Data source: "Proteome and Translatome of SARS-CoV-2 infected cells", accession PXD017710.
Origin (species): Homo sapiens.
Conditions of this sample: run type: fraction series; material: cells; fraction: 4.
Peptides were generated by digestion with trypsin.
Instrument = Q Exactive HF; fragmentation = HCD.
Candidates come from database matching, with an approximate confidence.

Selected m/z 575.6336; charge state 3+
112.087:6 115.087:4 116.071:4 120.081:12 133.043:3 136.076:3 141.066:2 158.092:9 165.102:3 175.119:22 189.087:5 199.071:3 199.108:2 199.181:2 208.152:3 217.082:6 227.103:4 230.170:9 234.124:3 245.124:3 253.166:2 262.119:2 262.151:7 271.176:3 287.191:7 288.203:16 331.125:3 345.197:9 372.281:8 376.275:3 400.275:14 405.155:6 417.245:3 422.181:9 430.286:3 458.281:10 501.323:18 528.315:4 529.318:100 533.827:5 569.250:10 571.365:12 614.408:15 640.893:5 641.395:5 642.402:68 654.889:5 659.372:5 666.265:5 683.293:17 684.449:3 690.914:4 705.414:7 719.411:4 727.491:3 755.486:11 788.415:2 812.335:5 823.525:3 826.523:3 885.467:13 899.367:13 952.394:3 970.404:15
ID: [+229.1629]-GLELIASENFC[+57.0215]SR [secure]
Modified residues: a TMT 6/10/11-plex tag on the N-terminus and carbamidomethylation on C11; Molecular formula: C71[13C]4H122N19[15N]O24S; Protein match: Serine hydroxymethyltransferase, mitochondrial (SHMT2, P34897); Residues: 70-82; Species: Homo sapiens; Precursor neutral mass: 1723.879 Da; Order not fixed by the main ion series: none
Identified fragments: 175.119 -> y1+ | 262.151 -> y2+ | 422.181 -> y3+ | 569.250 -> y4+ | 683.293 -> y5+ | 812.335 -> y6+ | 899.367 -> y7+ | 970.404 -> y8+ | 287.191 -> b1+ | 400.275 -> b2+ | 529.318 -> b3+ | 642.402 -> b4+ | 755.486 -> b5+ | 826.523 -> b6+ | 158.092 -> y1-NH3+ | 245.124 -> y2-NH3+ | 405.155 -> y3-NH3+ | 666.265 -> y5-NH3+ | 952.394 -> y8-H2O+ | 372.281 -> a2+ | 501.323 -> a3+ | 614.408 -> a4+ | 727.491 -> a5+ | 189.087 -> internal-SE-CO | 199.071 -> internal-SE-H2O | 217.082 -> internal-SE | 234.124 -> internal-NF-CO | 262.119 -> internal-NF | 331.125 -> internal-SEN | 112.087 -> R-NH3 immonium | 120.081 -> F immonium | 133.043 -> C(cam) immonium | 230.170 -> intact tag
Likely also present: [+229.1629]-DILLRPELEELR (3+), giving 288.203 -> y2+ | 417.245 -> y3+ | 458.281 -> b2+ | 571.365 -> b3+ | 659.372 -> y5+ | 684.449 -> b4+ | 788.415 -> y6+ | 885.467 -> y7+